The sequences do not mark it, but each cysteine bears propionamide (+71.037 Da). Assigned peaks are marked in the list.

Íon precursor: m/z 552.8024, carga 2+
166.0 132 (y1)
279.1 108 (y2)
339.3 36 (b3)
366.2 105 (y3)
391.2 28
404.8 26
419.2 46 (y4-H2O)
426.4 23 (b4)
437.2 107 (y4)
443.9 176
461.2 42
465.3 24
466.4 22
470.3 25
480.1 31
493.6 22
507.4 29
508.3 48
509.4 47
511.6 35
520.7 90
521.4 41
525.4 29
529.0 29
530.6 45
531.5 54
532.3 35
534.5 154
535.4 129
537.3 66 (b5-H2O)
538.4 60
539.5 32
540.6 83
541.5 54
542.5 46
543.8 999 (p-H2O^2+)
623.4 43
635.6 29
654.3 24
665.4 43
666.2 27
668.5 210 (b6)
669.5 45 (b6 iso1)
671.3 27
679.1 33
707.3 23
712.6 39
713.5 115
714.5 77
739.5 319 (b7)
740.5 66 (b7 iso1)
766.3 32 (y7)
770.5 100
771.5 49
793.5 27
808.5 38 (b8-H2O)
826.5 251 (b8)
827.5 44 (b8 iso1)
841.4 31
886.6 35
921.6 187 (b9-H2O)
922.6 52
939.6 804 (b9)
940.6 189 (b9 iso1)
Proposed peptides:
  KPLSEIASIM[Oxidation] (0.50)
  KPLSELASIM[Oxidation] (0.50)
Mass alone cannot separate the I and L versions.
Observed mass: 1103.590 Da

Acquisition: In terms of species, the sample is from Clostridioides difficile 630. The protease used was trypsin. Measured on LTQ Orbitrap Velos (CID). Low-resolution MS/MS; allow 0.5 m/z on fragment masses.